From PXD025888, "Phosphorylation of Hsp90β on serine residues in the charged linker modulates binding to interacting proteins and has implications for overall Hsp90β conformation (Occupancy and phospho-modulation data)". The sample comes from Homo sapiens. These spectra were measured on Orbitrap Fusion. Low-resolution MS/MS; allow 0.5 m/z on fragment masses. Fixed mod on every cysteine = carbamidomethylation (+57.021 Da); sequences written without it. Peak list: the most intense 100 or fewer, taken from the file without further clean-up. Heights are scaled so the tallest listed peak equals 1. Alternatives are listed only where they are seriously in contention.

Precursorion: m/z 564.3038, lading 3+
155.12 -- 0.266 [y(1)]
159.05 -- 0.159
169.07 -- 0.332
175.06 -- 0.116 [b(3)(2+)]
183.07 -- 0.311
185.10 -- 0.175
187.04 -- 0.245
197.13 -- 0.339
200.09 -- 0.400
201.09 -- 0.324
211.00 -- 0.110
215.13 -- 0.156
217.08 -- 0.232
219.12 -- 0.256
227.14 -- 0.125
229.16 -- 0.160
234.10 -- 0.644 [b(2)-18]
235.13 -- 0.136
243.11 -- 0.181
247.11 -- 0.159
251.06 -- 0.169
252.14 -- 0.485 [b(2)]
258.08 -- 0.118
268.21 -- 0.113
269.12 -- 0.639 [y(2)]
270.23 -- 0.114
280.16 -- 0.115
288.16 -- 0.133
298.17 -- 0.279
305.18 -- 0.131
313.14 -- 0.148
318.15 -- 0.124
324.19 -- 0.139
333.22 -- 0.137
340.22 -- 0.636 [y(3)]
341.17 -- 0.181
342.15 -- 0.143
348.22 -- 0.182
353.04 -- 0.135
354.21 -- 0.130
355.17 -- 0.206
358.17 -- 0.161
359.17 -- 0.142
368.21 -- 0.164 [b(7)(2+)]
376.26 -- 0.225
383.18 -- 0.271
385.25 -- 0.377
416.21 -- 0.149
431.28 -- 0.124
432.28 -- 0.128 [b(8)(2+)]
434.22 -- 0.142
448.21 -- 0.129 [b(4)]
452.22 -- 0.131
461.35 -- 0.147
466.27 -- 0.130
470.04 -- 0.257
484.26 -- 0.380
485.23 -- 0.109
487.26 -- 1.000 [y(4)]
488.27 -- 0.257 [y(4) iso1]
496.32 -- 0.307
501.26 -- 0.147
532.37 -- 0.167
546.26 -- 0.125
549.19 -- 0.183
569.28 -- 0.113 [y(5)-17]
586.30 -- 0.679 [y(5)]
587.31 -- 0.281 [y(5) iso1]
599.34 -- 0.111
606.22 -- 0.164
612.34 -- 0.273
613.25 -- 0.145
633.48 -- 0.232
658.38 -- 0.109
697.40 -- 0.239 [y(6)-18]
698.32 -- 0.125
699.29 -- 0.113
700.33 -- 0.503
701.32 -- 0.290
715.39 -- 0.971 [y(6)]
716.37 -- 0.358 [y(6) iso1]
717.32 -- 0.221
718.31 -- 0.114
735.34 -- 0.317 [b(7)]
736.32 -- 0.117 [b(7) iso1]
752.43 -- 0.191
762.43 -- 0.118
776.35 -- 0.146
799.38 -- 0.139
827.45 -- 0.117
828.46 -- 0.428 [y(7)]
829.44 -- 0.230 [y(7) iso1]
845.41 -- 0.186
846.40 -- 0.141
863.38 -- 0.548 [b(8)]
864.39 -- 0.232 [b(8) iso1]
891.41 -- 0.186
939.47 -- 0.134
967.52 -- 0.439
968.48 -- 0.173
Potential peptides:
#1 DK(+8)PVTGEQIEVFANK(+8): high
Modifications: a heavy SILAC label on K2 and a heavy SILAC label on K15
Monoisotopic mass: 1689.8908 Da
Share of listed intensity explained: 38%
Backbone bonds with an ion: 11 of 14
Protein match: THO complex subunit 1 (THOC1, Q96FV9)
Protein positions: 566-580
Observed mass: 1689.890 Da